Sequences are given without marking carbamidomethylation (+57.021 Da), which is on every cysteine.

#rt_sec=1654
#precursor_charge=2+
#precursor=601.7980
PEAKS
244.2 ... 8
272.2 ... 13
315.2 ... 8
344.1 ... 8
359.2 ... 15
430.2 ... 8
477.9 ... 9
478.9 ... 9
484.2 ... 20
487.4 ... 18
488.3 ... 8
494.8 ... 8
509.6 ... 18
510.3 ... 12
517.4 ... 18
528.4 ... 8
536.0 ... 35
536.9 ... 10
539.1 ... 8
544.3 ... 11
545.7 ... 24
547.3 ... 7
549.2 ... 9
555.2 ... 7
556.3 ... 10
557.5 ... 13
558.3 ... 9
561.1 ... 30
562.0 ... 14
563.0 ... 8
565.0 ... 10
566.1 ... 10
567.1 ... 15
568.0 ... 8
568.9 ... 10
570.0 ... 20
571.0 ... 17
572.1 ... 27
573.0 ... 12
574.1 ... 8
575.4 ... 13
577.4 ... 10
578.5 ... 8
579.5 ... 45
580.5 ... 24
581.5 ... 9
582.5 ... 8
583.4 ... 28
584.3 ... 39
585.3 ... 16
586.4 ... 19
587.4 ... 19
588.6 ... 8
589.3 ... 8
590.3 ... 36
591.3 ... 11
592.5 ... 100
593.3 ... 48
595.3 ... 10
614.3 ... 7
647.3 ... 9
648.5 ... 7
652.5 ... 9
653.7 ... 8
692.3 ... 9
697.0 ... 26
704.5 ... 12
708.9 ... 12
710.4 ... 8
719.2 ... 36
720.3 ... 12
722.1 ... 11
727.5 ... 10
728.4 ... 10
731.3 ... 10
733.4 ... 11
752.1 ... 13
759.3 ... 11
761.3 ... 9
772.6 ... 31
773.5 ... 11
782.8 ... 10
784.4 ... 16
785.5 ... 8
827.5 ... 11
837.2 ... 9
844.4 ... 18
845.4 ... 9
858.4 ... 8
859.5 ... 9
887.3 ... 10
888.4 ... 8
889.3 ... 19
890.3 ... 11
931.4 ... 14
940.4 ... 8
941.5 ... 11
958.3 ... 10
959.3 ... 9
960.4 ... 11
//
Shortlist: {"ALEGIECASPR": "near certain, 99%"}
Modifications: only the fixed ones | Share of listed intensity explained: 22% | Backbone bonds with an ion: 6 of 10 | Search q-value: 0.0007 | Organism: Mus musculus | Neutral mass: 1201.581 Da | Order not fixed by the main ion series: A1-E3, G4-I5, P10-R11
Interpreted peaks:
y2	272.2
y3	359.2
y4	430.2
b5	484.2
y5	590.3
y5 isotope	591.3
precursor-H2O++	592.5
y6	719.2
y6 isotope	720.3
b8	844.4
b8 isotope	845.4
y8	889.3
y8 isotope	890.3
b9	931.4

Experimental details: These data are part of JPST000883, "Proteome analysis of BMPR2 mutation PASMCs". Species of origin: Mus musculus. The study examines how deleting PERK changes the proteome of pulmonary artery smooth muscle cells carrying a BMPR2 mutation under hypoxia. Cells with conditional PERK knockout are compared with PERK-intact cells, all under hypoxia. Sample details: material: pulmonary artery smooth muscle cells; treatment: hypoxia. Peptides were produced with trypsin as the protease. Source instrument: Orbitrap Fusion ETD. MS2 resolution: low (0.5 m/z tolerance).